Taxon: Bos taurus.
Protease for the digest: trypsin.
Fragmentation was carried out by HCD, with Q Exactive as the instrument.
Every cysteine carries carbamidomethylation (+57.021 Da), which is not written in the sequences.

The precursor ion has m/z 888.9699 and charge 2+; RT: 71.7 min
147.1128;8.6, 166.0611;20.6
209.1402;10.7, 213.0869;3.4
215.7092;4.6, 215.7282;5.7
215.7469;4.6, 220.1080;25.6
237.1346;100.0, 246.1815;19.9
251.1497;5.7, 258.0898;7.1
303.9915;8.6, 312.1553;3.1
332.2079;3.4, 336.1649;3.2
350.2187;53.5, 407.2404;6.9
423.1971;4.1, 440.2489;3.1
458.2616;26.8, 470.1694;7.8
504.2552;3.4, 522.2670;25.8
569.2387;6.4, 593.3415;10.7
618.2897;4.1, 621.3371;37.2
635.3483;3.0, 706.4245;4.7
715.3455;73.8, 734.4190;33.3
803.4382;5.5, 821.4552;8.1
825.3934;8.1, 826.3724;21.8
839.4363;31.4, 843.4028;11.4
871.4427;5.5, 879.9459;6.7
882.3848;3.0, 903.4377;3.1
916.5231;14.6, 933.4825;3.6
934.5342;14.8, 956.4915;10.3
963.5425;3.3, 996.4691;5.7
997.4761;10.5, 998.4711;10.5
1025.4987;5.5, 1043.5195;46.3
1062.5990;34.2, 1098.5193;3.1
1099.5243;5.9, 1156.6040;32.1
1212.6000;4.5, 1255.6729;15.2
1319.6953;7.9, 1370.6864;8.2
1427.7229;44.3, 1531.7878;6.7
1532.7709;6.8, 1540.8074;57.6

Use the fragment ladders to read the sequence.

The precursor at m/z 888.9699, charge 2+, has a neutral mass of 1775.925 Da.

Starting from water plus a proton (19.018), the y series reads from the C-terminus:
y1 147.1128: +128.0950 = K
y2 246.1815: +99.0687 = V
y4 458.2616: +212.0801 = a gap (could be D + P, in either order)
y5 618.2897: +160.0281 = C(+57.02)
y6 715.3455: +97.0558 = P
y7 843.4028: +128.0573 = Q
y8 956.4915: +113.0887 = L/I
y9 1043.5195: +87.0280 = S
y10 1156.6040: +113.0845 = L/I
y11 1255.6729: +99.0689 = V
y13 1427.7229: +172.0500 = a gap (could be D + G, in either order)
y14 1540.8074: +113.0845 = L/I
The whole peptide (MH+) lies 236.13 above the last y ion, matching a gap (could be H + V, in either order)

Here is the b series, read from the N-terminus and starting from a proton (1.007):
b2 237.1346: +236.1273 = a gap (could be H + V, in either order)
b3 350.2187: +113.0841 = L/I
b4 407.2404: +57.0217 = G
b5 522.2670: +115.0266 = D
b6 621.3371: +99.0701 = V
b7 734.4190: +113.0819 = L/I
b8 821.4552: +87.0362 = S
b9 934.5342: +113.0790 = L/I
b10 1062.5990: +128.0648 = Q

Combined: <gap 236.1273>LGDVLSLQPC<gap 212.0801>VK. These steps give only the mass of each gap. Leu and Ile weigh the same, so both are written L.

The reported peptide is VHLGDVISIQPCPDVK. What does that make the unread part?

The gap of 236.1273 is VH, calculated 236.127.
The gap of 212.0801 is PD, calculated 212.080.
Total: 1775.924 Da calculated, 1775.925 Da from the precursor.

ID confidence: confident, 99%
Identified fragments: {"y1": 147.1128, "y2": 246.1815, "y4": 458.2616, "y5": 618.2897, "y6": 715.3455, "y7": 843.4028, "y8": 956.4915, "y9": 1043.5195, "y10": 1156.6040, "y11": 1255.6729, "y13": 1427.7229, "y14": 1540.8074, "y15(2+)": 839.4363, "b2": 237.1346, "b3": 350.2187, "b4": 407.2404, "b5": 522.2670, "b6": 621.3371, "b7": 734.4190, "b8": 821.4552, "b9": 934.5342, "b10": 1062.5990, "y4-H2O": 440.2489, "y7-H2O": 825.3934, "y7-NH3": 826.3724, "b3-H2O": 332.2079, "b5-H2O": 504.2552, "b8-H2O": 803.4382, "b9-H2O": 916.5231, "a2": 209.1402, "a6": 593.3415, "a7": 706.4245, "internal PD": 213.0869, "internal HL": 251.1497, "internal PC": 258.0898, "internal PDV": 312.1553, "internal HLGD": 423.1971, "internal PCPD": 470.1694, "internal PCPDV": 569.2387}